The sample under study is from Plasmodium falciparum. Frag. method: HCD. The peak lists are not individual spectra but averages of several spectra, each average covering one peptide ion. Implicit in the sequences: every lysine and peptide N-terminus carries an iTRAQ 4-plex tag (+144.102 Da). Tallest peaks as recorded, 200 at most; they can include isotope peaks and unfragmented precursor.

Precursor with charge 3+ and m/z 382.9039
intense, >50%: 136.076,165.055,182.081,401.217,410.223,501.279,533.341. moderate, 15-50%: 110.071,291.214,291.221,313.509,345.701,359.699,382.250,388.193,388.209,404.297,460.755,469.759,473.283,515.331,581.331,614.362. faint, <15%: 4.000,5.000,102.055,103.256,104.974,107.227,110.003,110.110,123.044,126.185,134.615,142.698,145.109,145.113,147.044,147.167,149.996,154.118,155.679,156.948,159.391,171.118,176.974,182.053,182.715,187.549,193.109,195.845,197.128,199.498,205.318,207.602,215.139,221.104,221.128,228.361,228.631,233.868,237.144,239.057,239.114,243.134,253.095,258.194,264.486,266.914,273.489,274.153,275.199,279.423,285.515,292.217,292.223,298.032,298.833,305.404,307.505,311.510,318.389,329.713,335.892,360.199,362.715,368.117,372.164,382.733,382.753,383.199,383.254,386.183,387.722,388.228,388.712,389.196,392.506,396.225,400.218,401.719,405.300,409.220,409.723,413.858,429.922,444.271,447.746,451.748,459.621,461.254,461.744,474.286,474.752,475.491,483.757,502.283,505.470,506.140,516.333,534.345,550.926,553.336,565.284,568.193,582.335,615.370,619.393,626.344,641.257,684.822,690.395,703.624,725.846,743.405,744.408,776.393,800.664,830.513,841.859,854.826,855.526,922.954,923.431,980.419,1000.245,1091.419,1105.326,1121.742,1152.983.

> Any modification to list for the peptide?
No, there is none to report.

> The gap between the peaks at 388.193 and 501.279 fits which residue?
A residue mass of 113.084, that of leucine or isoleucine (L/I), matches the observed gap of 113.086.

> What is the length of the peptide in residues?
Residue count: 7.

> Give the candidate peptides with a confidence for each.
ENILEIK
Reliability: 0.99

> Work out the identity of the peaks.
102.055 -> immonium E, 145.109 -> cleaved tag, 274.153 -> b1, 291.214 -> y1, 292.217 -> y1 iso1, 292.223 -> y1 iso1, 388.193 -> b2, 404.297 -> y2, 405.300 -> y2 iso1, 473.283 -> a3, 474.286 -> a3 iso1, 501.279 -> b3, 502.283 -> b3 iso1, 515.331 -> y3-H2O, 516.333 -> y3-H2O iso1, 533.341 -> y3, 534.345 -> y3 iso1, 614.362 -> b4, 615.370 -> b4 iso1, 743.405 -> b5, 744.408 -> b5 iso1

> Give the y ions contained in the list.
y1, y2 and y3.

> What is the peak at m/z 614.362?
The peak at m/z 614.362 is b4: the first 4 residues (ENIL), charge 1+.

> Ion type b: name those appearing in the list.
b1, b2, b3, b4 and b5.